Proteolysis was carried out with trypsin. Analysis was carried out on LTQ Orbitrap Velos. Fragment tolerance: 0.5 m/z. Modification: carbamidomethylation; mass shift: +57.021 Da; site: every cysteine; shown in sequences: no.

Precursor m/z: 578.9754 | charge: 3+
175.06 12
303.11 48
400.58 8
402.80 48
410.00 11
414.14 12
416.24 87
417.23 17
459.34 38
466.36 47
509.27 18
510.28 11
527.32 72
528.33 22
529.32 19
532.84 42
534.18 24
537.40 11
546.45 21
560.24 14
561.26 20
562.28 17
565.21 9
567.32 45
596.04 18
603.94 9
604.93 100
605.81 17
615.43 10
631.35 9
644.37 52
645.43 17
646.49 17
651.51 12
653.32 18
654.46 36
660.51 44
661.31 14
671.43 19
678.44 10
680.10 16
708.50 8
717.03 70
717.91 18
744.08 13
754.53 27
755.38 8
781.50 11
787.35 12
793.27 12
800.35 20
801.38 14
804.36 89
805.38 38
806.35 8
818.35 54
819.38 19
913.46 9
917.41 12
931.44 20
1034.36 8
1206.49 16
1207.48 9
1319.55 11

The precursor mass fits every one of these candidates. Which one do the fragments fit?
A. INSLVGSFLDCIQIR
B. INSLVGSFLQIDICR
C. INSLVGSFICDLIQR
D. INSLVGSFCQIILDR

Answer: C

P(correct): 0.99
Peak annotations: y10 2+ at 604.93 | y6 at 804.36 | y3 at 416.24 | b5 at 527.32 | b13 2+ at 717.03 | b8 at 818.35 | y5 at 644.37 | y2 at 303.11 | y6 2+ at 402.80 | b9 2+ at 466.36 | b6-NH3 or y9-H2O 2+ at 567.32 | b12 2+ at 660.51 | y8 2+ at 532.84 | y7 2+ at 459.34 | y6 13C at 805.38 | y11 2+ at 654.46 | y13 2+ at 754.53 | b5 13C at 528.33 | b10 2+ at 546.45 | b9 at 931.44 | y4 at 529.32 | b7 at 671.43 | b8 13C at 819.38 | b5-H2O at 509.27 | b7-H2O at 653.32 | y5 13C at 645.43 | y3 13C at 417.23 | b11 at 1206.49 | y1 at 175.06 | b12-H2O 2+ at 651.51 | y6-NH3 at 787.35 | y7 at 917.41 | b10-H2O 2+ at 537.40 | b8 2+ at 410.00 | b12 at 1319.55 | b11 2+ at 603.94 | b9-H2O at 913.46 | b11 13C at 1207.48